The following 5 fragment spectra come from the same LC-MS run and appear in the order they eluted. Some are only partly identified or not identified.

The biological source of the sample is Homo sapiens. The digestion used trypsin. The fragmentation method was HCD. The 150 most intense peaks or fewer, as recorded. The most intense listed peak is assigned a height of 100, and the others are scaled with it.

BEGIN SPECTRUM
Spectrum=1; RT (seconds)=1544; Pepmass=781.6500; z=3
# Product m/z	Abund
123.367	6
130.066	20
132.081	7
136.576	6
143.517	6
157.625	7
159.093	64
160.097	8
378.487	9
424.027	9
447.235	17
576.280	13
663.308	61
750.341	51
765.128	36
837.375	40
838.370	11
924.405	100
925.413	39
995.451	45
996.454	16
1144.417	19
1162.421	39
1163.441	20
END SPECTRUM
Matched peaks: y4 447.235, y5 +E 576.280, y6 +S 663.308, y7 +S 750.341, y8 +S 837.375, y9 +S 924.405, y10 +A 995.451, b11 1162.421, b11-H2O 1144.417, imm. W 159.093, imm. W isotope 160.097, y9 isotope 925.413, y10 isotope 996.454
Proposed sequence: EGDSDRDTGNDWASSSSEANSR
Est. probability: 90%
Competing matches: none
Modifications: none | Organism: Homo sapiens | Order taken from the database: E1-D11, A19-R22

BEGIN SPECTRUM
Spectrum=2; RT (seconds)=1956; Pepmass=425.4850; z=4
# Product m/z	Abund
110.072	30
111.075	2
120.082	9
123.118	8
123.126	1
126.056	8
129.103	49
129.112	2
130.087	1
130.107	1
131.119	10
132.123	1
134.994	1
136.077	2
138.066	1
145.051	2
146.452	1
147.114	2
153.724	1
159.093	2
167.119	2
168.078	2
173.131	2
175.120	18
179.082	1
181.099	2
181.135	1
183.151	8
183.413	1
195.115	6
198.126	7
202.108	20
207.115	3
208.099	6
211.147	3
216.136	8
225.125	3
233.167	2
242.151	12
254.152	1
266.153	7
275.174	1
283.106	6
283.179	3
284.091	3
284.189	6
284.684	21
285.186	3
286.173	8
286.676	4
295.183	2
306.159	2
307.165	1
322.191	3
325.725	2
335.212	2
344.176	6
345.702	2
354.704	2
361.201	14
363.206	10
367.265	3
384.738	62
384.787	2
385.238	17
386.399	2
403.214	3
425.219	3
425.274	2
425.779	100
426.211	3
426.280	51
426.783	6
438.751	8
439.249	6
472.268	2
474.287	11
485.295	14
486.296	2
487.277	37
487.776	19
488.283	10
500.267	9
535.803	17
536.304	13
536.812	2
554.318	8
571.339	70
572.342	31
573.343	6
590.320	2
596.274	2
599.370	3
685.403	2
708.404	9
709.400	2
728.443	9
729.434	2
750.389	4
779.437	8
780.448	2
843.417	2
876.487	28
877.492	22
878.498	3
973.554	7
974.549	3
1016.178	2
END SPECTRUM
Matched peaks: y1 +R 175.120, y2 +W 361.201, y3 +L 474.287, y4 +P 571.339, y4++ 286.173, y5 +H 708.404, y5++ 354.704, y6 +A 779.437, y7 +P 876.487, y7++ 438.751, y8 +P 973.554, y8++ 487.277, y9++ +P 535.803, b2 +LQ 242.151, y2-NH3 344.176, y4-NH3 554.318, b2-NH3 225.125, b8-H2O++ 403.214, internal PP-CO 167.119, internal PL-CO 183.151, internal PP 195.115, internal SK-H2O 198.126, internal PL 211.147, internal SK 216.136, internal PPA 266.153, internal PAH 306.159, internal PPPA 363.206, internal PPPAH 500.267, imm. H 110.072, imm. W 159.093, imm. H isotope 111.075, y4++ isotope 286.676, y7++ isotope 439.249, y8++ isotope 487.776, y8++ 2nd isotope 488.283, y9++ isotope 536.304, y4 isotope 572.342, y4 2nd isotope 573.343, y7 isotope 877.492, y7 2nd isotope 878.498, y8 isotope 974.549
Proposed sequence: LQGDSKPPPAHPLWR
Est. probability: 99%
Competing matches: none
Modifications: none | Organism: Homo sapiens | Order taken from the database: L1-Q2, G3-K6

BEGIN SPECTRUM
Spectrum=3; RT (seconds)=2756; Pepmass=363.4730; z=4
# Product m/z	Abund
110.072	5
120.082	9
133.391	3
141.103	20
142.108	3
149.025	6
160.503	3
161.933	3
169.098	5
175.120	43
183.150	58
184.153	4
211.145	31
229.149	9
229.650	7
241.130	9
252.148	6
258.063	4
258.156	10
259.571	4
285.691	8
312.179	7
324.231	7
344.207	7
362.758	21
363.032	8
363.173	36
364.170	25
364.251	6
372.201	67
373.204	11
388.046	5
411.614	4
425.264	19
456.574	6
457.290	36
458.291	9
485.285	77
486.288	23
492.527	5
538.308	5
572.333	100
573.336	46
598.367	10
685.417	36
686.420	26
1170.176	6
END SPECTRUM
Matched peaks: y1 +R 175.120, y2 +H 312.179, y3 +L 425.264, y4 +F 572.333, y5 +I 685.417, b2 +TR 258.156, b3 +N 372.201, b4 +L 485.285, b5 +I 598.367, b2-NH3 241.130, a3 344.207, a4 457.290, internal AP-CO 141.103, internal AP 169.098, internal PI-CO 183.150, internal PI 211.145, imm. H 110.072, imm. F 120.082, internal PI-CO isotope 184.153, b3 isotope 373.204, a4 isotope 458.291, b4 isotope 486.288, y4 isotope 573.336, y5 isotope 686.420
Proposed sequence: TRNLIAPIFLHR
Est. probability: 99%
Competing matches: none
Modifications: none | Organism: Homo sapiens | Order taken from the database: T1-R2, A6-P7

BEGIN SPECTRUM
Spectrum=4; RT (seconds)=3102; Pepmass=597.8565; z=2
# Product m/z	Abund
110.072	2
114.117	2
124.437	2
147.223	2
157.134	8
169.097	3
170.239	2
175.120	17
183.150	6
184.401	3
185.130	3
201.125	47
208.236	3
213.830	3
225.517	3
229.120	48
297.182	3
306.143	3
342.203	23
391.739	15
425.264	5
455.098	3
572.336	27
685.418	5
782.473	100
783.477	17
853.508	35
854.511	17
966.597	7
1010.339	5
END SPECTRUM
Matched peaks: y1 +R 175.120, y3 +LH 425.264, y4 +F 572.336, y5 +I 685.418, y6 +P 782.473, y6++ 391.739, y7 +A 853.508, y8 +I 966.597, b2 +N(deam)L 229.120, b3 +I 342.203, a2 201.125, internal IA-CO 157.134, internal AP 169.097, internal IA 185.130, imm. H 110.072, y6 isotope 783.477, y7 isotope 854.511
Proposed sequence: N(deam)LIAPIFLHR
Est. probability: 99%
Competing matches: none
Modifications: deamidation on N1 | Organism: Homo sapiens | Order taken from the database: N1-L2, L8-H9

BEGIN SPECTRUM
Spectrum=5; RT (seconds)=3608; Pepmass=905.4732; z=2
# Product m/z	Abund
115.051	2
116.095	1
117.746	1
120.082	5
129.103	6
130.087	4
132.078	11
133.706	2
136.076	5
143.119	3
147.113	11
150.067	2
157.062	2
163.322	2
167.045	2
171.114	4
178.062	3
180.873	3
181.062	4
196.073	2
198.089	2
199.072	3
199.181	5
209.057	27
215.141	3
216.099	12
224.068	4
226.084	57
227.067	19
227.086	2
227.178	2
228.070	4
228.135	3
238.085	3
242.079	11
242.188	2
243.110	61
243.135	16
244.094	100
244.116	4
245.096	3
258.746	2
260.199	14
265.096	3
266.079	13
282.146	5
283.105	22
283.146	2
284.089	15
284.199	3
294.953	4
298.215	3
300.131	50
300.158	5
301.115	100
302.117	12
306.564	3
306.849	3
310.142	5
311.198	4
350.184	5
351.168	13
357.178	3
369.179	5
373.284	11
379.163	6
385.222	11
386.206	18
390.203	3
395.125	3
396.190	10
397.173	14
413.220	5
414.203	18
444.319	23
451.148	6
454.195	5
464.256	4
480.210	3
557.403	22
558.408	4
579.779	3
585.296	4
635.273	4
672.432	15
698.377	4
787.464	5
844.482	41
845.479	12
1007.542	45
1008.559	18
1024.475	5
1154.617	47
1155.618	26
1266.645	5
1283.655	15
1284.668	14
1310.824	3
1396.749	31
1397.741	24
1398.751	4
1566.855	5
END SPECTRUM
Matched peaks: y1 +K 147.113, y2 +L 260.199, y3 +L 373.284, y4 +A 444.319, y5 +I 557.403, y6 +D 672.432, y7 +D 787.464, y8 +G 844.482, y9 +Y 1007.542, y10 +F 1154.617, y11 +E 1283.655, y12 +L 1396.749, y14 +GI 1566.855, b2 +NQ(deam) 244.094, b3 +G 301.115, b4 +I 414.203, y1-H2O 129.103, y1-NH3 130.087, y2-H2O 242.188, y11-NH3 1266.645, b2-H2O 226.084, b2-NH3 227.067, b3-H2O 283.105, b3-NH3 284.089, b4-H2O 396.190, b4-NH3 397.173, a2 216.099, a4 386.206, internal GI-CO 143.119, internal GI 171.114, internal IL-CO 199.181, internal LE-CO 215.141, internal IL 227.178, internal LE 243.135, internal GIL 284.199, internal IAL 298.215, internal Q(deam)GI 300.158, internal LEF 390.203, internal YGDD 451.148, imm. F 120.082, imm. Y 136.076, b2-H2O isotope 227.086, b2-NH3 isotope 228.070, b2 isotope 245.096, b3 isotope 302.117, y5 isotope 558.408, y8 isotope 845.479, y10 isotope 1155.618, y11 isotope 1284.668, y12 isotope 1397.741, y12 2nd isotope 1398.751
Proposed sequence: NQ(deam)GILEFYGDDIALLK
Est. probability: 75%
Competing matches: N(deam)QGILEFYGDDIALLK (20%)
Positional isomers that this scan does not fully resolve.
Organism: Homo sapiens